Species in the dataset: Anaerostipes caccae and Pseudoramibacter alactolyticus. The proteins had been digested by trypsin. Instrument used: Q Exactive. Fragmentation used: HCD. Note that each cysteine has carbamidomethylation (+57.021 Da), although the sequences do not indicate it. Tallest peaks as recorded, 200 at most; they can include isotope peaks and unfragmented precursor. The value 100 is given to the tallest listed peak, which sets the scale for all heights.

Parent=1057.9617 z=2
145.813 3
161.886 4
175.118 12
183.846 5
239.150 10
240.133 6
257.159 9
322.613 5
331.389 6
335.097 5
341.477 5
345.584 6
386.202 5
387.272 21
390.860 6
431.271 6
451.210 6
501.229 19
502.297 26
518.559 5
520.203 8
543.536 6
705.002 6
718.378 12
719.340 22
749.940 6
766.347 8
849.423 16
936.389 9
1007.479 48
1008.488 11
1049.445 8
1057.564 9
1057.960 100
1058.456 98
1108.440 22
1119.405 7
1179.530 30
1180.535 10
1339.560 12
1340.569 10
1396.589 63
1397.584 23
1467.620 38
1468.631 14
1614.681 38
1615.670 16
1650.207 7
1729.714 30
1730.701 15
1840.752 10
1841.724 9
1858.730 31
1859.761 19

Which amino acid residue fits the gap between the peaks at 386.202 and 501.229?
The gap is 115.027, which matches aspartate (D), residue mass 115.027.

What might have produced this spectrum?
KQEDFAGCGDGTMTDDVIR
Posterior probability: 0.99

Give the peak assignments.
175.118	y1
239.150	b2-H2O
240.133	b2-NH3
257.159	b2
386.202	b3
387.272	y3
501.229	b4
502.297	y4
520.203	internal QEDF
718.378	y6
719.340	b6
849.423	y7
936.389	b8
1007.479	y9
1008.488	y9 iso1
1049.445	precursor-NH3++
1057.960	precursor++
1058.456	precursor++ iso1
1108.440	b10
1179.530	y11
1180.535	y11 iso1
1339.560	y12
1340.569	y12 iso1
1396.589	y13
1397.584	y13 iso1
1467.620	y14
1468.631	y14 iso1
1614.681	y15
1729.714	y16
1840.752	y17-H2O
1841.724	y17-NH3
1858.730	y17

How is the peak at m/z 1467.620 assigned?
The peak at m/z 1467.620 is y14: the last 14 residues (AGCGDGTMTDDVIR), charge 1+.